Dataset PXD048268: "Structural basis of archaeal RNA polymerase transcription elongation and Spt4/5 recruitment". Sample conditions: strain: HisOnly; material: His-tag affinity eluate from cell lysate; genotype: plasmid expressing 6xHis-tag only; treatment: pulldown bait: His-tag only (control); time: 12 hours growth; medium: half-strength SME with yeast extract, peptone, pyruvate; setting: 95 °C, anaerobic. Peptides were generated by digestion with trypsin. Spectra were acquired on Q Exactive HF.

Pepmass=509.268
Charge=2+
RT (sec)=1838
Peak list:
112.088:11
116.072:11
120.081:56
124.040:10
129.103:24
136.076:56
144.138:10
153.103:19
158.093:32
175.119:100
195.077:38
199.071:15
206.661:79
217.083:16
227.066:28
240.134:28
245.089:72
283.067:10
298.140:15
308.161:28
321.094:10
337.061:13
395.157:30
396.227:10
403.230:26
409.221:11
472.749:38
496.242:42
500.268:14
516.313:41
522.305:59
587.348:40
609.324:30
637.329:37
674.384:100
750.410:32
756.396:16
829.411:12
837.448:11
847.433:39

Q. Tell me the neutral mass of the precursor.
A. 1016.521 Da. Working: subtract the proton mass 1.00728 from the m/z, then multiply by 2.

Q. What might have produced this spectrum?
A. EDVSAILDR
Match confidence: high, 90%
Alternative assignments: nothing close

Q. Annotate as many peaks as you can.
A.
mz,ion
175.119,y(1)
403.230,y(3)
516.313,y(4)
587.348,y(5)
674.384,y(6)
158.093,y(1)-NH3
227.066,b(2)-H2O
217.083,a(2)
112.088,immonium R-NH3

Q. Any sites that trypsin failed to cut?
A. The peptide contains none.

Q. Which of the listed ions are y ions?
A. y1, y3, y4, y5 and y6.

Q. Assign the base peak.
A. m/z 175.119 corresponds to y(1), i.e. the last residue (R), charge 1+.